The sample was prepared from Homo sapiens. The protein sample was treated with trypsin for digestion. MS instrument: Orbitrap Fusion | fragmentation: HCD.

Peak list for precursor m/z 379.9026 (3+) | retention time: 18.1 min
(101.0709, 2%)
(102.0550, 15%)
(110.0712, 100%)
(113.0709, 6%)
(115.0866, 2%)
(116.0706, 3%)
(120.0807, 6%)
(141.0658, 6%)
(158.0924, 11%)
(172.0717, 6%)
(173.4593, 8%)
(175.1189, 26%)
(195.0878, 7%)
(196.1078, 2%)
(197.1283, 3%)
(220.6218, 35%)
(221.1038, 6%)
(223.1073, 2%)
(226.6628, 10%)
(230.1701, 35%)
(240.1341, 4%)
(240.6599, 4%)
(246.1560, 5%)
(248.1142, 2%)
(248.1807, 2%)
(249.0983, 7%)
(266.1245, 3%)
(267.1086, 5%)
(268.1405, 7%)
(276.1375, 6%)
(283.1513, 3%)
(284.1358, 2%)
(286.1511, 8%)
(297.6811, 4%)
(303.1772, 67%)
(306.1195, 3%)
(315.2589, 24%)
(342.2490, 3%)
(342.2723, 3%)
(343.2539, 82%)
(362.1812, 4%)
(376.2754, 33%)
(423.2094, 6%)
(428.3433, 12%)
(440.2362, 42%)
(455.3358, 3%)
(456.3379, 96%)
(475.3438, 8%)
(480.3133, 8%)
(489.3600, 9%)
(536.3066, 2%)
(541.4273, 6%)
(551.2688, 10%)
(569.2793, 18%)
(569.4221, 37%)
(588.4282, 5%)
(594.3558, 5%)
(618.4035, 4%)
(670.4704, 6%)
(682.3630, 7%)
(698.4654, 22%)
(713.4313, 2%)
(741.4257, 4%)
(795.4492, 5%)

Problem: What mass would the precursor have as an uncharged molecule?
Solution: Taking the proton mass 1.00728 off the m/z and then multiplying by 3 gives 1136.686 Da.

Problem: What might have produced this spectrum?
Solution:
1. [TMT6plex]-LLLEHGAR (prob. 99%)

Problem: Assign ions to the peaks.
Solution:
  102.0550 Imm-E
  110.0712 Imm-H
  158.0924 y1-NH3+
  175.1189 y1+
  195.0878 int(HG)
  220.6218 y4++
  230.1701 intact tag
  246.1560 y2+
  249.0983 int(EH-H2O)
  266.1245 int(HGA)
  267.1086 int(EH)
  276.1375 y5-H2O++
  286.1511 y3-NH3+
  303.1772 y3+
  315.2589 a1+
  343.2539 b1+
  423.2094 y4-NH3+
  428.3433 a2+
  440.2362 y4+
  456.3379 b2+
  541.4273 a3+
  551.2688 y5-H2O+
  569.2793 y5+
  569.4221 b3+
  670.4704 a4+
  682.3630 y6+
  698.4654 b4+
  795.4492 y7+

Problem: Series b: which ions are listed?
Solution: b1, b2, b3 and b4.

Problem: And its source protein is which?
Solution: Ankyrin repeat and MYND domain-containing protein 1 (ANKMY1, Q9P2S6), residues 564 to 571.